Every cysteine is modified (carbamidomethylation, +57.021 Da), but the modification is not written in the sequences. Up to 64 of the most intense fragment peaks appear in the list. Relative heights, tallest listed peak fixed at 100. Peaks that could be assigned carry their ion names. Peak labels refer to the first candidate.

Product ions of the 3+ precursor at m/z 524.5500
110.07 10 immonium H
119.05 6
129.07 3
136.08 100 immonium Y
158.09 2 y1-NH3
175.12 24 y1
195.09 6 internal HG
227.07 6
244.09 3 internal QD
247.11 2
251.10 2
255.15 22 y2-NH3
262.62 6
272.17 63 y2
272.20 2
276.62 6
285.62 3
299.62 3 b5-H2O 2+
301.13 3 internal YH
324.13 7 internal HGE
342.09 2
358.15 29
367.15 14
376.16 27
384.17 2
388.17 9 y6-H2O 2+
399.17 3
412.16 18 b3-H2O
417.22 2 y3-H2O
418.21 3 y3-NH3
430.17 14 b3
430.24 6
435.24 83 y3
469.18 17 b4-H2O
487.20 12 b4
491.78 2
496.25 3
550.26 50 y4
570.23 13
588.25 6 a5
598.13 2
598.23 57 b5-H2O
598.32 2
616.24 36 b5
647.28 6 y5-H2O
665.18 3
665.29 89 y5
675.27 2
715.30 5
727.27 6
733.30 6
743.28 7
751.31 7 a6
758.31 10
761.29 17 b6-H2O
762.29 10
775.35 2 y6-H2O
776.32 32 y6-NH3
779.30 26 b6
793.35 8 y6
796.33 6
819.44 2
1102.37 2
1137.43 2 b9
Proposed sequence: EYHGEYQDDYPR
Confidence in the match: 0.90
Modified residues: none
Mass error: -2.7 ppm
Explained intensity: 79%
Bond coverage: 9 of 11
Precursor neutral mass: 1570.628 Da

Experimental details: The sample material stems from Homo sapiens. These are HCD spectra.